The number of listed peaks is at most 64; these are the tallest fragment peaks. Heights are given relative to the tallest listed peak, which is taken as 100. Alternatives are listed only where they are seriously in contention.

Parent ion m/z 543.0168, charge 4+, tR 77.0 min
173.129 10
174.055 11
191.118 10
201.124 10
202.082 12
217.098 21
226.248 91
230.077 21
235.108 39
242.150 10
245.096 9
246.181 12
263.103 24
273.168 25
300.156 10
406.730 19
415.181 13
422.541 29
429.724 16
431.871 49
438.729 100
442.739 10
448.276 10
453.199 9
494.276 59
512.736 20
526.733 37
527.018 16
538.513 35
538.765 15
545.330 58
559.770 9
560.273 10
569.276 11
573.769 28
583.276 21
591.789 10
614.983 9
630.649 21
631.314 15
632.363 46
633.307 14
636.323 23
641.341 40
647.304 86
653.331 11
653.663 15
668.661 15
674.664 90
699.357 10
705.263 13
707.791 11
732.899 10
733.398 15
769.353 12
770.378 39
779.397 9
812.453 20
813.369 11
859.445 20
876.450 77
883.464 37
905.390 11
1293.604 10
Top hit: FDW[Trp->Kynurenin]DHPLHLQPM[Oxidation]SPTTVK - fairly high, 85%; or other - very low, 15%
Modifications: oxidation to kynurenine on W3 and oxidation on M12 | Chemical formula: C98H145N25O29S | Calculated monoisotopic mass: 2168.0361 Da | Matched intensity: 59% | Bonds covered: 11 of 17 | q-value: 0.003 | Neutral mass: 2168.038 Da | Residues the ladder does not order: W3-H5, P6-H8, V17-K18
Peak identities: 173.129 = internal-TV-CO | 201.124 = internal-TV | 235.108 = a2 | 242.150 = internal-LQ | 245.096 = internal-PM[Oxidation] | 246.181 = y2 | 263.103 = b2 | 273.168 = y5²⁺ | 300.156 = internal-PTT | 406.730 = y8-CH4SO²⁺ | 429.724 = y8-H2O²⁺ | 431.871 = b10³⁺ | 438.729 = y8²⁺ | 448.276 = y4 | 526.733 = b8²⁺ | 527.018 = precursor-CH4SO⁴⁺ | 538.513 = precursor-H2O⁴⁺ | 538.765 = precursor-NH3⁴⁺ | 545.330 = y5 | 583.276 = b9²⁺ | 632.363 = y6 | 636.323 = y16³⁺ | 647.304 = b10²⁺ | 674.664 = y17³⁺ | 705.263 = b5 | 732.899 = y13²⁺ | 733.398 = y13²⁺ iso1 | 769.353 = b12²⁺ | 779.397 = y7 | 812.453 = y8-CH4SO | 876.450 = y8 | 1293.604 = b10

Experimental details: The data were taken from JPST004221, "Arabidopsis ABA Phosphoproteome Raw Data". organism=Arabidopsis thaliana. Cleavage enzyme: trypsin. Instrument and fragmentation method: Q Exactive, HCD.